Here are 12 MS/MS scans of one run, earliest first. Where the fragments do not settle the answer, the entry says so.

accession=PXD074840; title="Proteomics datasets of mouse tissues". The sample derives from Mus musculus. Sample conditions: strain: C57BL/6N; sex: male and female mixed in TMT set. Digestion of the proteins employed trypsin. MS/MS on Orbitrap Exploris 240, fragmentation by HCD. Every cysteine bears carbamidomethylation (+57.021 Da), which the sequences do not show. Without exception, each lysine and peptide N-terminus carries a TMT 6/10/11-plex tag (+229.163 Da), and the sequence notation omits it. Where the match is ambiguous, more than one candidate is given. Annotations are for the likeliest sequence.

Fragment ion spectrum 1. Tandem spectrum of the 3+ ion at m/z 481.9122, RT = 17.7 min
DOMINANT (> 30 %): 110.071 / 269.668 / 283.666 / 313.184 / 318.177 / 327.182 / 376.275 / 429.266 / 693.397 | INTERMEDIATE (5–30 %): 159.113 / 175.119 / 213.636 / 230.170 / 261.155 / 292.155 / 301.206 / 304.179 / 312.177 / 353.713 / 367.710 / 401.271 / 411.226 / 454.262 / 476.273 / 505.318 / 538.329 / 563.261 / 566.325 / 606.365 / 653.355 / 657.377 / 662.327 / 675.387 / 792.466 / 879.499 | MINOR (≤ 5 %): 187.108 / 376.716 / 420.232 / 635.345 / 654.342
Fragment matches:
- y1, 175.119
- y4, 563.261
- y5, 662.327
- b2, 454.262
- b3(2+), 292.155
- b4, 654.342
- imm. H, 110.071
- cleaved tag, 230.170
Candidate: SHEAQVQEMR
Confidence: 0.90
Modifications: only the fixed ones
Formula: C56[13C]4H99N18[15N]O20S
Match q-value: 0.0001
Protein match: Myosin-11 (Myh11, O08638)
Location: 1189-1198
Looks chimeric with: AQHSVSTEK [z=3] - y1 376.275, b2 429.266, y2 505.318, b3 566.325, y3 606.365, b4 653.355, y4 693.397, y5 792.466, y6 879.499

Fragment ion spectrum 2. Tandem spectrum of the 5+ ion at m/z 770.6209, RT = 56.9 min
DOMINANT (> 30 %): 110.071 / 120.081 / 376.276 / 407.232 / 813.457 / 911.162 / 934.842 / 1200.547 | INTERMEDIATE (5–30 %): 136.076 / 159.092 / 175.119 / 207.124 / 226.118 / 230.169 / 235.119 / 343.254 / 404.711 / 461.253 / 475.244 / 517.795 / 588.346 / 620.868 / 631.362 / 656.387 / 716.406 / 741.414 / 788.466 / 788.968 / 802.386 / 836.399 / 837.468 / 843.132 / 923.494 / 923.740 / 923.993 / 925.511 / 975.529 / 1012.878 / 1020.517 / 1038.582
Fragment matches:
- y1, 175.119
- y5, 588.346
- y6, 716.406
- y7, 813.457
- y7(2+), 407.232
- b10(2+), 788.466
- b16(3+), 843.132
- b18(3+), 911.162
- b19(3+), 934.842
- b21(3+), 1012.878
- internal-PH-CO, 207.124
- internal-PQ, 226.118
- internal-PH, 235.119
- imm. H, 110.071
- imm. F, 120.081
- imm. Y, 136.076
- cleaved tag, 230.169
- b10(2+) 13C, 788.968
Candidate: GLQYLLEKGDYKDNSDFGAPHPQVQSVR
Confidence: 0.90
Modifications: only the fixed ones
Formula: C164[13C]12H273N42[15N]3O51
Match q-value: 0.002
Protein match: Beta-crystallin B2 (Crybb2, P62696)
Location: 161-188

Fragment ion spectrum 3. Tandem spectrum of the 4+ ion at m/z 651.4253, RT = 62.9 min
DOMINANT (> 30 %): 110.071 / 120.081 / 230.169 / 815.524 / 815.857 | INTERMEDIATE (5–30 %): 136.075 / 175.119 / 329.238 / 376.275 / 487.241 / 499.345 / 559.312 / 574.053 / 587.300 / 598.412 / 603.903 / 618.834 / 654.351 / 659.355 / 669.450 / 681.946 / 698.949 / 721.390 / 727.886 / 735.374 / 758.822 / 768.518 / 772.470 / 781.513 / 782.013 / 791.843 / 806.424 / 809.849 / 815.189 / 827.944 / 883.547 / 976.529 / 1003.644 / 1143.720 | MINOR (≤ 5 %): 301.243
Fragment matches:
- y1, 376.275
- y6(2+), 603.903
- y8(2+), 681.946
- y9(3+), 574.053
- y15(3+), 758.822
- b1, 329.238
- b3, 499.345
- b4, 598.412
- b5, 669.450
- b6, 768.518
- b7, 883.547
- b10(2+), 698.949
- a1, 301.243
- imm. F, 120.081
- cleaved tag, 230.169
Candidate: VGLVAVDKGVFVLNKK
Confidence: 0.99
Modifications: only the fixed ones
Formula: C111[13C]16H216N24[15N]4O28
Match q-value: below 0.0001

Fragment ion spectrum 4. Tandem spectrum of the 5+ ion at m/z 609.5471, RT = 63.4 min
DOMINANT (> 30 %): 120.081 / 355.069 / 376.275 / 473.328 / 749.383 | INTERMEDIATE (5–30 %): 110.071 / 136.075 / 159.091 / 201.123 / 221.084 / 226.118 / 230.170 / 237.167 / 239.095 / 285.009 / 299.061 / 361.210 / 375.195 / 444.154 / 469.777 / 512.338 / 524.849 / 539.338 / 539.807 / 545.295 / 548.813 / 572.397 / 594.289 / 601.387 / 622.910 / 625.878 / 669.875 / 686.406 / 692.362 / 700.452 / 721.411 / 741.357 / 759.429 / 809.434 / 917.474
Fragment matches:
- y1, 376.275
- y2, 473.328
- y2(2+), 237.167
- y4, 601.387
- y5, 700.452
- b1, 361.210
- b3, 545.295
- b4, 692.362
- b5, 749.383
- b11(2+), 759.429
- b7-H2O, 917.474
- internal-SL, 201.123
- internal-APG, 226.118
- internal-PGK, 512.338
- imm. F, 120.081
- cleaved tag, 230.170
Candidate: MPSFGVSAPGKPSLEASLEVGAPK
Confidence: 0.90
Modifications: only the fixed ones
Formula: C129[13C]12H230N29[15N]3O39S
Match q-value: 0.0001
Protein match: AHNAK nucleoprotein 2 (Ahnak2, A0A7N9VR94)

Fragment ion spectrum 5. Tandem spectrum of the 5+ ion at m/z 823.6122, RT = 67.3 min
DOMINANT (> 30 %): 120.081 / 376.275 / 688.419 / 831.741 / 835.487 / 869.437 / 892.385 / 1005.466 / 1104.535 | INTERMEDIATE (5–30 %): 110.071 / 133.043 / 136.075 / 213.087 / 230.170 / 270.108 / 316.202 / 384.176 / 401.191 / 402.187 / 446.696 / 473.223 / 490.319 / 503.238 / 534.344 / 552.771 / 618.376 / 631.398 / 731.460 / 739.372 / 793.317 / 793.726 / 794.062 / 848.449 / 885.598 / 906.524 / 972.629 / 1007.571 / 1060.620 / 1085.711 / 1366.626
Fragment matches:
- y1, 376.275
- y3, 534.344
- y4, 631.398
- y4(2+), 316.202
- y5, 688.419
- y6, 848.449
- b2, 490.319
- b16(3+), 739.372
- b17(3+), 793.726
- b18(3+), 831.741
- b19(3+), 869.437
- internal-GPD, 270.108
- imm. H, 110.071
- imm. F, 120.081
- imm. C(cam), 133.043
- imm. Y, 136.075
- cleaved tag, 230.170
- b17(3+) 13C, 794.062
Candidate: LFPSGLDQKDMHGDSEYNIMFGPDICGPGTK
Confidence: 0.90
Modifications: only the fixed ones
Formula: C173[13C]12H284N41[15N]3O55S3
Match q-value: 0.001
Protein match: Calreticulin (Calr, P14211)
Location: 112-142

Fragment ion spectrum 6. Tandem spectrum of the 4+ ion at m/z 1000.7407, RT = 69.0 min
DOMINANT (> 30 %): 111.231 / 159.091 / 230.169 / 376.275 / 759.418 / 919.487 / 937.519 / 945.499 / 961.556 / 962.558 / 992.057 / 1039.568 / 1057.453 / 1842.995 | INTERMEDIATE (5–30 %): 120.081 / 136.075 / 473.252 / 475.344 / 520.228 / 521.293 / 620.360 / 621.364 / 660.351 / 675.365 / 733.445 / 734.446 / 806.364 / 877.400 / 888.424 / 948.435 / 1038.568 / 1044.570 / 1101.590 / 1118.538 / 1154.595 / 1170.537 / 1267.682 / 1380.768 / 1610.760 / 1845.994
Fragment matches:
- y4, 520.228
- y9, 1057.453
- y10, 1170.537
- y14, 1610.760
- b5, 660.351
- b6, 759.418
- b7, 945.499
- b8, 1044.570
- b9, 1101.590
- imm. Y, 136.075
- imm. W, 159.091
- cleaved tag, 230.169
Candidate: GTNTGVWVGVSGSEASEALSRDPETLLGYSMVGCQR
Confidence: 0.90
Modifications: only the fixed ones
Formula: C166[13C]4H272N47[15N]O59S2
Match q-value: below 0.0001
Protein match: Fatty acid synthase (Fasn, P19096)
Location: 102-137
Looks chimeric with: GSFVLLDGETFEVK [z=2] - y1 376.275, y2 475.344, b3 521.293, b4 620.360, b5 733.445, b7 961.556, y7 1038.568

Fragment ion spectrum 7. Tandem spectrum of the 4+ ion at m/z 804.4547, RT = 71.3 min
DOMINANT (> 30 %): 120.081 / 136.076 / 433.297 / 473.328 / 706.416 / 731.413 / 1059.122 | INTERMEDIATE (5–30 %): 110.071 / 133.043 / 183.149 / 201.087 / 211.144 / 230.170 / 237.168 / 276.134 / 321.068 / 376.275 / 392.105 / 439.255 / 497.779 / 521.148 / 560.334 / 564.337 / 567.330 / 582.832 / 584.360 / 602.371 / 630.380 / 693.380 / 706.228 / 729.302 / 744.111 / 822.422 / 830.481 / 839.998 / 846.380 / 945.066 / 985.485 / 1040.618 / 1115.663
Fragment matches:
- y1, 376.275
- y2, 433.297
- y3, 564.337
- y4, 693.380
- y5, 822.422
- y6, 985.485
- b7(2+), 567.330
- b10(2+), 839.998
- b10(3+), 560.334
- b12(2+), 945.066
- b12(3+), 630.380
- b14(2+), 1059.122
- b14(3+), 706.416
- b15(2+), 1115.663
- b15(3+), 744.111
- internal-PI-CO, 183.149
- internal-PI, 211.144
- internal-PIID, 439.255
- imm. Y, 136.076
- cleaved tag, 230.170
Candidate: RIQTYLESTKPIIDLYEEMGK
Confidence: 0.99
Modifications: only the fixed ones
Formula: C137[13C]12H243N30[15N]3O42S
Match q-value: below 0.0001
Protein match: UMP-CMP kinase (Cmpk1, Q9DBP5)
Location: 151-171

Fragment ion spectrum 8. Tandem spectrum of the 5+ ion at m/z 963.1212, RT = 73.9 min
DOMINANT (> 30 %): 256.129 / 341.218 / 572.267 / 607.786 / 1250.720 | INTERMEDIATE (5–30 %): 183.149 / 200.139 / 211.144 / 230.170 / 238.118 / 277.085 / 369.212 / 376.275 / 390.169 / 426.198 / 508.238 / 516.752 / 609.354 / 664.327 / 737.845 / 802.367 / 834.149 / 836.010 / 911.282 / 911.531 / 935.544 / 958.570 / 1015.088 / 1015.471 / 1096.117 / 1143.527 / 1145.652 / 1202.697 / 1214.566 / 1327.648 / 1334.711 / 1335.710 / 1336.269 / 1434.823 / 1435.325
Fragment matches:
- y6, 958.570
- y10(2+), 836.010
- y14(2+), 1096.117
- y15(2+), 1145.652
- y17(2+), 1250.720
- y17(3+), 834.149
- y21(2+), 1434.823
- b3, 609.354
- b7, 1015.471
- b7(2+), 508.238
- b8, 1143.527
- b8(2+), 572.267
- b9, 1214.566
- b9(2+), 607.786
- b10, 1327.648
- b10(2+), 664.327
- b11(2+), 737.845
- b12(2+), 802.367
- internal-LP-CO, 183.149
- internal-LP, 211.144
- internal-PTG-H2O, 238.118
- internal-PTG, 256.129
- internal-M(+15.99)E, 277.085
- internal-LNL, 341.218
- internal-LPTG, 369.212
- internal-IM(+15.99)E, 390.169
- cleaved tag, 230.170
- y21(2+) 13C, 1435.325
Candidate: HLEGM(+15.99)SDQAIM(+15.99)ELNLPTGIPIVYELDQNLKPTKPMR
Confidence: 0.90
Modifications: oxidation on M5 and oxidation on M11
Formula: C204[13C]12H355N50[15N]3O63S3
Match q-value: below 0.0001
Protein match: Phosphoglycerate mutase 2 (Pgam2, O70250)
Location: 196-231

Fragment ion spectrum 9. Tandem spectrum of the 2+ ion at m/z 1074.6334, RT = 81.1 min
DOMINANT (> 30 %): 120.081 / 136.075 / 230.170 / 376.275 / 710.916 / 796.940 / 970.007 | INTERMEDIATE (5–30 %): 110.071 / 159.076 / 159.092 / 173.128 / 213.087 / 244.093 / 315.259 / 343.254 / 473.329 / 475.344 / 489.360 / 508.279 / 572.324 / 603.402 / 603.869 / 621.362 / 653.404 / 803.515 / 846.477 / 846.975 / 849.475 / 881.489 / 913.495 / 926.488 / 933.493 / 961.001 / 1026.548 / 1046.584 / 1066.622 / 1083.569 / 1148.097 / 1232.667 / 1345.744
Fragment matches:
- y1, 376.275
- y2, 475.344
- y4, 603.402
- y6, 803.515
- b1, 343.254
- b6, 933.493
- b7, 1046.584
- b8, 1232.667
- b9, 1345.744
- a1, 315.259
- imm. F, 120.081
- imm. W, 159.092
- cleaved tag, 230.170
Candidate: IFNTNNLWISLGAVK
Confidence: 0.99
Modifications: only the fixed ones
Formula: C95[13C]8H164N22[15N]2O25
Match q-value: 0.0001
Protein match: UTP--glucose-1-phosphate uridylyltransferase (Ugp2, Q91ZJ5)
Location: 326-340

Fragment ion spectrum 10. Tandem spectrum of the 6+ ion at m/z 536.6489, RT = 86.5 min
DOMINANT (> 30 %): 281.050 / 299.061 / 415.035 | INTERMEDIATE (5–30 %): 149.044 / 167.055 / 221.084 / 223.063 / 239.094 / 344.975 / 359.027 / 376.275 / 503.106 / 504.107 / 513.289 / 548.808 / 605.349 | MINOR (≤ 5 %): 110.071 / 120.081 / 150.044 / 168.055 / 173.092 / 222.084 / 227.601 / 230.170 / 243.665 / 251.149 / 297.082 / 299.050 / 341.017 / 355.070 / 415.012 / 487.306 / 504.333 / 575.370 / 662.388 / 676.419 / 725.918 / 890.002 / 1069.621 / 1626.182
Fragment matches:
- y1, 376.275
- y2, 504.333
- y3, 575.370
- y4, 676.419
- b7(2+), 513.289
- b8(2+), 548.808
- b9(2+), 605.349
- b11(2+), 725.918
- y2-NH3, 487.306
- b14-NH3(2+), 890.002
- imm. H, 110.071
- cleaved tag, 230.170
Candidate: RWLPAGDALLQMITIHLPSPVTAQK
Confidence: 0.90
Modifications: only the fixed ones
Formula: C142[13C]8H246N36[15N]2O37S
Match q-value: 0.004
Protein match: Elongation factor 2 (Eef2, P58252)
Location: 342-366

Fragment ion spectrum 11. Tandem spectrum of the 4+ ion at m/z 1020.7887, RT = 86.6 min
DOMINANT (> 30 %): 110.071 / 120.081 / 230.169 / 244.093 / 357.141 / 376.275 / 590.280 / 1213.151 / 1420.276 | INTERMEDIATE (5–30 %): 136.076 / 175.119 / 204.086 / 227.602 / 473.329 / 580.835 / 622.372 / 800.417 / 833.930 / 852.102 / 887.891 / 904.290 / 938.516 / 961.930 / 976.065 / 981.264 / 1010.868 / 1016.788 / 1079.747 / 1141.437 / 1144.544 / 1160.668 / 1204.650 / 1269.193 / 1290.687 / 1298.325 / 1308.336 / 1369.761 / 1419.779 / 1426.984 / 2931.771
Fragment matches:
- y1, 175.119
- y7, 1160.668
- y7(2+), 580.835
- y18(2+), 1269.193
- y21(2+), 1419.779
- b3, 590.280
- b5, 800.417
- imm. F, 120.081
- cleaved tag, 230.169
- y21(2+) 13C, 1420.276
Candidate: NMDPLNDNVTSLLNASSDKFVADLWKDVDR
Confidence: 0.60

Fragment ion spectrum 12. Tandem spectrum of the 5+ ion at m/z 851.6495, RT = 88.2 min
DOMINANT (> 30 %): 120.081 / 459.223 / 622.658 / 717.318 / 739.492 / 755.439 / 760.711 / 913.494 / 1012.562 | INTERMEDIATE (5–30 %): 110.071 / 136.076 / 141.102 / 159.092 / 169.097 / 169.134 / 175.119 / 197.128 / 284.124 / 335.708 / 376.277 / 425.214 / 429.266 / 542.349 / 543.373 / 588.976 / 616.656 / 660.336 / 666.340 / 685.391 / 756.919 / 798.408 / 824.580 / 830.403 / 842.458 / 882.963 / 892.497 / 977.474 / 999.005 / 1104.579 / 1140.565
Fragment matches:
- y1, 175.119
- y6, 755.439
- y7, 892.497
- y9, 1104.579
- b2, 429.266
- b3, 542.349
- b6, 842.458
- b7, 913.494
- b8, 1012.562
- internal-PVFD, 459.223
- internal-PVFDLL, 685.391
- imm. H, 110.071
- imm. F, 120.081
Candidate: QALQGDAVPVFDLLILGVGPDGHTCSLFPDHPLLQER
Confidence: 0.90
Modifications: only the fixed ones
Formula: C189[13C]4H302N49[15N]O56S
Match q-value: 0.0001
Protein match: 6-phosphogluconolactonase (Pgls, Q9CQ60)
Location: 132-168